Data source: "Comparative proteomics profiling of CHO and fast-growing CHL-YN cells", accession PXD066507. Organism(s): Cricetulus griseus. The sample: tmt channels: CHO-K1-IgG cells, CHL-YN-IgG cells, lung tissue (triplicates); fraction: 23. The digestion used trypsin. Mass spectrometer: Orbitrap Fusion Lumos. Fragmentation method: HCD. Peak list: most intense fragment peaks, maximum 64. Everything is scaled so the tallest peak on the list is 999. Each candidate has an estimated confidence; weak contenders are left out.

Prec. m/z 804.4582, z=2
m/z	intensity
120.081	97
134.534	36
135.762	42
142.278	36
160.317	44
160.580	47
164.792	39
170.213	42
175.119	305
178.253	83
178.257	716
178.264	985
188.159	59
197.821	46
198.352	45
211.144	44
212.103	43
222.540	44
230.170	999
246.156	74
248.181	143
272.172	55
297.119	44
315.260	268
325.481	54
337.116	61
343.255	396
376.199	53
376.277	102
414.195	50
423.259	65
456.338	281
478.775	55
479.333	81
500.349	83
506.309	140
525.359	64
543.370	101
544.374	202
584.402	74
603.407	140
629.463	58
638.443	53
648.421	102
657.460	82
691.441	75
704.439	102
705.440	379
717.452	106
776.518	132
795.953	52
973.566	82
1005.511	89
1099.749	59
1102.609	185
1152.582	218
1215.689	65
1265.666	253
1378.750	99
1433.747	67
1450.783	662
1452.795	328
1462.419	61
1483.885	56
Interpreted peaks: 175.119 y1 | 246.156 y2 | 506.309 y4 | 1005.511 y8 | 1152.582 y9 | 1265.666 y10 | 343.255 b1 | 456.338 b2 | 603.407 b3 | 717.452 b4 | 973.566 b6 | 1102.609 b7 | 1215.689 b8 | 376.199 y3-NH3 | 315.260 a1 | 795.953 precursor-NH3(2+) | 120.081 Imm-F | 230.170 tag ion
Putative IDs: {"[TMT6plex]-ILFNQQELFAR": "confident"}
Modifications: a TMT 6/10/11-plex tag on the N-terminus; Elemental formula: C72[13C]4H119N18[15N]O19; Precursor mass error: -1.0 ppm; Intensity explained: 39%; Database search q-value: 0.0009; Neutral mass: 1606.902 Da